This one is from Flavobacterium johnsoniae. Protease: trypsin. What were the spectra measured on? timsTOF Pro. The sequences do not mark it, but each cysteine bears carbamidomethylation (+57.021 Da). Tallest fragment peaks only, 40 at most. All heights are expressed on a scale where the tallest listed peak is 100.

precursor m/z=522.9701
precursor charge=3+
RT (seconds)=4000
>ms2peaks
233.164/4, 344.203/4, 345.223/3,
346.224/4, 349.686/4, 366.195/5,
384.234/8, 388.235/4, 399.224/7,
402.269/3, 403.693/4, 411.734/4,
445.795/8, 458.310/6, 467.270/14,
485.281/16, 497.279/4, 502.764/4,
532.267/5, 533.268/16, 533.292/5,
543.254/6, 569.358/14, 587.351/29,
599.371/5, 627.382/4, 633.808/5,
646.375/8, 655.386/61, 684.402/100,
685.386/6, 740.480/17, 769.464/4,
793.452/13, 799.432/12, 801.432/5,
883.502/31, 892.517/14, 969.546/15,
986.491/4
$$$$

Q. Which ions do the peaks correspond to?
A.
345.223  y3+ +LGR
458.310  y4+ +L
587.351  y5+ +E
684.402  y6+ +P
799.432  y7+ +D
969.546  y9+ +GI
384.234  b4+
485.281  b5+ +T
655.386  b7+ +LG
883.502  b9+ +ID
533.292  y10-NH3++
467.270  b5-H2O+
399.224  internal LGID

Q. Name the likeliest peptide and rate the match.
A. RVGATLGIDPELLGR (confidence 0.99)

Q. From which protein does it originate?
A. GMP synthase [glutamine-hydrolyzing] (guaA, A5FHB4), residues 370 to 384.

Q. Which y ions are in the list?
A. y3, y4, y5, y6, y7 and y9.

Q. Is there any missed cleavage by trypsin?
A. n = 1; after R1.

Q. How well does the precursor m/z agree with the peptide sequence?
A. A theoretical m/z of 522.9703 puts the error at -0.3 ppm.